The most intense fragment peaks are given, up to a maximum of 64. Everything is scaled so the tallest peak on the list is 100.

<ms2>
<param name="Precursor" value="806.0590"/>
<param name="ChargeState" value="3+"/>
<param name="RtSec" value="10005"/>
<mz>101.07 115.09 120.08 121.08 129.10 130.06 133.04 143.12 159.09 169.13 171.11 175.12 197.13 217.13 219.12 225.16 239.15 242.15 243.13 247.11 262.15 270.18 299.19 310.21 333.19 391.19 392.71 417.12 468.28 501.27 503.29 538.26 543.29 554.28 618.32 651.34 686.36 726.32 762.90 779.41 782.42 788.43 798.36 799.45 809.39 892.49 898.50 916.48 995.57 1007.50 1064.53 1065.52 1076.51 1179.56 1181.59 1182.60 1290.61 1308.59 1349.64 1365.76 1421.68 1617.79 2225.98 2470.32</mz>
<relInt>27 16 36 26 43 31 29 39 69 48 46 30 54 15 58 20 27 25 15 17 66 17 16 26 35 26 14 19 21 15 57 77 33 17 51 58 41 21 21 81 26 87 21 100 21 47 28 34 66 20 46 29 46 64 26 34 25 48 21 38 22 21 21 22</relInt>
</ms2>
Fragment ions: 175.12 is y1 +R, 262.15 is y2 +S, 333.19 is y3 +A, 503.29 is y5 +GL, 618.32 is y6 +D, 788.43 is y8 +GL, 916.48 is y9 +Q, 1076.51 is y10 +C(cam), 171.11 is b2 +GL, 270.18 is b3 +V, 143.12 is a2, 242.15 is internal LAG, 310.21 is internal LVP, 101.07 is Q immonium, 133.04 is C(cam) immonium, 159.09 is W immonium
Candidate peptides:
- GLVPLAGSNEESWC(cam)QGLDGLASR, probability 0.99
Share of listed intensity explained: 30% | Bond coverage: 10 of 22 | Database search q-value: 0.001
Probably co-isolated: KQPFGQIPVLEDGDIQIFESR [z=3] - 391.19 is y3, 538.26 is y4, 651.34 is y5, 686.36 is b6, 779.41 is y6, 892.49 is y7, 995.57 is b9, 1064.53 is y9, 1179.56 is y10, 1421.68 is y12

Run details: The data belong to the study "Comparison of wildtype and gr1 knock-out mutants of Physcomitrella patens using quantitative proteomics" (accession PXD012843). Taxonomy: Physcomitrium patens. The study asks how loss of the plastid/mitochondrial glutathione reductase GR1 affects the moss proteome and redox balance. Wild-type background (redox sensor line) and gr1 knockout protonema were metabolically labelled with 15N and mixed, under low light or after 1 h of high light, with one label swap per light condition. Recorded for this sample: material: protonema; treatment: high light; time: 1 h; mixed genotypes: wild type background (plastid roGFP2 sensor line) and gr1 knockout. Digested with trypsin. Spectra were recorded on Q Exactive using HCD fragmentation.